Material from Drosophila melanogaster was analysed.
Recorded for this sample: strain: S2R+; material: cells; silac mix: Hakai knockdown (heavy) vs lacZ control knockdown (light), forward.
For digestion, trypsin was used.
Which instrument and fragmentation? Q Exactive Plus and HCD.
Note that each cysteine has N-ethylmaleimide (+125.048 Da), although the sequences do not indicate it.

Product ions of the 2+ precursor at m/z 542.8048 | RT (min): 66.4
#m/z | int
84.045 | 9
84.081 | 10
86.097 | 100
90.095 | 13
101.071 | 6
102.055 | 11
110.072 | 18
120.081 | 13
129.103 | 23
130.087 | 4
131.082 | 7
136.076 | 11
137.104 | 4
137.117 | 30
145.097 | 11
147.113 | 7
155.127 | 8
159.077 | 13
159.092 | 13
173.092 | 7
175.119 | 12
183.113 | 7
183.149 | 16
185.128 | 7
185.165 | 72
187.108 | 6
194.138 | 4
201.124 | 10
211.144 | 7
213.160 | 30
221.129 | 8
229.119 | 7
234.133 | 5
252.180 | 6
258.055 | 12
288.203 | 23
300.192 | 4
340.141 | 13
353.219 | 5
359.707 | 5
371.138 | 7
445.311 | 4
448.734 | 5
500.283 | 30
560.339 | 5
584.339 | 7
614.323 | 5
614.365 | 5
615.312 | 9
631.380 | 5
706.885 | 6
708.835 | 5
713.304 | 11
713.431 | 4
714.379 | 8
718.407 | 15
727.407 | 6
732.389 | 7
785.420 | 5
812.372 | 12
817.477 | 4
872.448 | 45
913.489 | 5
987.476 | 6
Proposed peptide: LVSAVDPDLR
Match confidence: 0.99
Other possibilities: none close
Calculated monoisotopic mass: 1083.5924 Da | Precursor error: +2.4 ppm | Intensity explained: 48% | Cleavages seen: 7 of 9 | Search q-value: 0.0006 | Precursor neutral mass: 1083.595 Da | Order not fixed by the main ion series: L1-V2, P7-D8
Peaks accounted for:
86.097 → Imm-L/I
131.082 → internal SA-CO
159.077 → internal SA
175.119 → y1
185.165 → a2
187.108 → internal VS
201.124 → internal DL-CO
213.160 → b2
229.119 → internal DL
288.203 → y2
300.192 → b3
353.219 → b4-H2O
500.283 → y4
615.312 → y5
714.379 → y6
785.420 → y7
872.448 → y8